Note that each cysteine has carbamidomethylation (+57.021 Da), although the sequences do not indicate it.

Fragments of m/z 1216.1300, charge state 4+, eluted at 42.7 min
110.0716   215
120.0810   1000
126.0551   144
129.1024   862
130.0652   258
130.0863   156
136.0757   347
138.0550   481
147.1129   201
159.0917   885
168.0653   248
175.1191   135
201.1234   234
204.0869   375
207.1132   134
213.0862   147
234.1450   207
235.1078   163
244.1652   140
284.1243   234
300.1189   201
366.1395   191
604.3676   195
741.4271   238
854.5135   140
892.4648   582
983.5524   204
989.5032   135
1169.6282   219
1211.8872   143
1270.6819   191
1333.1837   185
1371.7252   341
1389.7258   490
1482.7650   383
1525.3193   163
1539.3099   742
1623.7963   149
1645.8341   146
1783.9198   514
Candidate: SFFPENWLWRVETVDRFQILTLWLPDSLTTWEIHGLSLSK via the M+1 peak (confidence 0.90)
Chemical formula: C231H339N55O61
Intensity explained: 73%
Measured neutral mass: 4860.491 Da (M+1 peak)
Marked peaks:
mz,ion
147.1129,y1
234.1450,y2
604.3676,y6
741.4271,y7
854.5135,y8
983.5524,y9
1169.6282,y10
1270.6819,y11
1371.7252,y12
1783.9198,y16
892.4648,y16(2+)
235.1078,b2
1333.1837,b21(2+)
1389.7258,b22(2+)
1482.7650,b23(2+)
1539.3099,b24(2+)
129.1024,y1-H2O
130.0863,y1-NH3
207.1132,a2
201.1234,int. TV
213.0862,int. PD
300.1189,int. PDS
110.0716,immonium H
120.0810,immonium F
159.0917,immonium W

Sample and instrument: organism=Homo sapiens. Sample details: material: blood plasma; clinical group: obesity; extract: undepleted plasma digest. enzyme=trypsin. Fragmentation technique: HCD.